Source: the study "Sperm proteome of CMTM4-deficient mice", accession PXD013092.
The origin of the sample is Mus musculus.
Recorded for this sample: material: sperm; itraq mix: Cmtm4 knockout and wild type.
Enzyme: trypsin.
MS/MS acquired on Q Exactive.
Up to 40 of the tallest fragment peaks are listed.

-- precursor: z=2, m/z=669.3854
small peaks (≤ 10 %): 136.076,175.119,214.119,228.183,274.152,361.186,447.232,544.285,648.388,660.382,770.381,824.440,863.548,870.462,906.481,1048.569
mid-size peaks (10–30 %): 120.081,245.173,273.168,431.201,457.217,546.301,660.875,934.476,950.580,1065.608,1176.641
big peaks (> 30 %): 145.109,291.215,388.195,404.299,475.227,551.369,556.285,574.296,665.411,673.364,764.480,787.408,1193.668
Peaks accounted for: y1 = 291.215 | y2 = 404.299 | y3 = 551.369 | y4 = 665.411 | y5 = 764.480 | y6 = 863.548 | y7 = 950.580 | y8 = 1065.608 | b1 = 273.168 | b2 = 388.195 | b3 = 475.227 | b4 = 574.296 | b5 = 673.364 | b6 = 787.408 | b7 = 934.476 | y4-NH3 = 648.388 | b3-H2O = 457.217 | b4-H2O = 556.285 | b6-NH3 = 770.381 | a1 = 245.173 | a3 = 447.232 | a4 = 546.301 | a7 = 906.481 | parent-H2O++ = 660.382 | parent-NH3++ = 660.875 | int(VN) = 214.119 | int(VNF) = 361.186 | imm F = 120.081 | cleaved tag = 145.109
First choice: [+144.1021]-QDSVVNFLK[+144.1021]
How sure: high
Calculated monoisotopic mass: 1336.7594 Da; Mass error: -2.4 ppm; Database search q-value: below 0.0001; Protein: Carnitine O-acetyltransferase (Crat, P47934); Residues: 187-195; Protein's organism: Mus musculus; Residues the ladder does not order: none